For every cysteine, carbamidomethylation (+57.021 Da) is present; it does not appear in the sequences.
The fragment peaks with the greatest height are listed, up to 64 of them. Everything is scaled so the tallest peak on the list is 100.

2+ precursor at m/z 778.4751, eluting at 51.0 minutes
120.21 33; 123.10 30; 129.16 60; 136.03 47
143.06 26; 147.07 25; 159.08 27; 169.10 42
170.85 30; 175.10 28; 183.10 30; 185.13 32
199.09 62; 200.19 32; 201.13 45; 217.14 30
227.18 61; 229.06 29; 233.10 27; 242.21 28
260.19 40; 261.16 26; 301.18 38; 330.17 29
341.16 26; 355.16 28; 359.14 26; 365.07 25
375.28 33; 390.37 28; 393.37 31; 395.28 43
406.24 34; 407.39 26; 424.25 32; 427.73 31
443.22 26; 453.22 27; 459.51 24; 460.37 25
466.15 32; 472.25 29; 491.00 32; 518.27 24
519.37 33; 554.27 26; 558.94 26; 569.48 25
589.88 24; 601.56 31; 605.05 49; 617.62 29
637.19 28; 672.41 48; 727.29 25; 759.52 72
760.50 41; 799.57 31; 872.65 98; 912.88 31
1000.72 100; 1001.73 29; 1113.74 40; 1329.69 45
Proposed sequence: LLSELQLSALLVTR
Conf.: secure, 99%
Elemental formula: C70H126N18O21 | Precursor mass error: +0.7 ppm | Intensity explained: 31% | Bonds covered: 9 of 13 | Neutral mass: 1554.936 Da
Marked peaks: {"y9": 1000.72, "y8": 872.65, "y7": 759.52, "a2": 199.09, "b2": 227.18, "y6": 672.41, "y12": 1329.69, "y7 isotope": 760.50, "y10": 1113.74, "y3": 375.28, "y5": 601.56, "y9 isotope": 1001.73, "y1": 175.10, "b4": 443.22}

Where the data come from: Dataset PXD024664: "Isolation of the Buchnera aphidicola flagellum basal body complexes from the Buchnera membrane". The sample was taken from Buchnera aphidicola str. APS (Acyrthosiphon pisum). Sample conditions: strain: APS (symbiont of Acyrthosiphon pisum); material: Buchnera cells isolated from pea aphids; host: Acyrthosiphon pisum line LSR1, 4th instar. The proteins were cleaved with trypsin. MS instrument: Orbitrap Fusion. Fragments were measured at unit resolution, so match them within 0.5 m/z.